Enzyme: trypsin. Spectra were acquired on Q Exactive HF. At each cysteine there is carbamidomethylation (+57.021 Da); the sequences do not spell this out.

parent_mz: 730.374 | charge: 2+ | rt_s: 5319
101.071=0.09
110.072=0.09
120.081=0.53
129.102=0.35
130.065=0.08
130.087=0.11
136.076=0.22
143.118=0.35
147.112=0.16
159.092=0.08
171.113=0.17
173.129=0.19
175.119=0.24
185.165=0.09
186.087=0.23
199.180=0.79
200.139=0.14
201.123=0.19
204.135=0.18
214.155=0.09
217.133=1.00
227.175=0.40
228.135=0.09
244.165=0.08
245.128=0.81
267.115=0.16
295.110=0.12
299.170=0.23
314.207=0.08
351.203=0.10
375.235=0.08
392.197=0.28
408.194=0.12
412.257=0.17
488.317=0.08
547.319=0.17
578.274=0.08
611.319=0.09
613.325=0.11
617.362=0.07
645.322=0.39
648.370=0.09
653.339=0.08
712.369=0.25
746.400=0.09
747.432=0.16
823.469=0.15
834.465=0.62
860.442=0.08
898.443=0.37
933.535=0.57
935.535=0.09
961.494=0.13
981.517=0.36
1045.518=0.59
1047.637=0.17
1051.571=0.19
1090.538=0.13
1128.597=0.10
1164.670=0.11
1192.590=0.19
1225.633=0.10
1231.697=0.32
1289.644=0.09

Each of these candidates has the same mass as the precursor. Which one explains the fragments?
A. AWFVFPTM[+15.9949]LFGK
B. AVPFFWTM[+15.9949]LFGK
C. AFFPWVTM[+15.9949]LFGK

Choice B (AVPFFWTM[+15.9949]LFGK). Matches (b and y ions) = 5 for A, 11 for B and 5 for C.

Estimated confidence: confident, 99%
Peak annotations:
| m/z | ion |
|---|---|
| 120.081 | immonium F |
| 129.102 | y1-H2O |
| 130.087 | y1-NH3 |
| 143.118 | a2 |
| 147.112 | y1 |
| 159.092 | immonium W |
| 171.113 | b2 |
| 204.135 | y2 |
| 351.203 | y3 |
| 392.197 | int(PFF) |
| 408.194 | int(M[+15.9949]LF) |
| 547.319 | y5-CH4SO |
| 578.274 | int(PFFW) |
| 611.319 | y5 |
| 613.325 | y10-CH4SO++ |
| 645.322 | y10++ |
| 648.370 | y6-CH4SO |
| 712.369 | y6 |
| 898.443 | y7 |
| 981.517 | y8-CH4SO |
| 1045.518 | y8 |
| 1192.590 | y9 |
| 1225.633 | y10-CH4SO |
| 1289.644 | y10 |
Likely also present: LLSLTDKNVLETNEELSIR, 3+, precursor 729.73. Ions: y1 175.119, b2 227.175, b3 314.207, y3 375.235, y4 488.317, y5 617.362, y6 746.400, y7 860.442, y8 961.494, y9 1090.538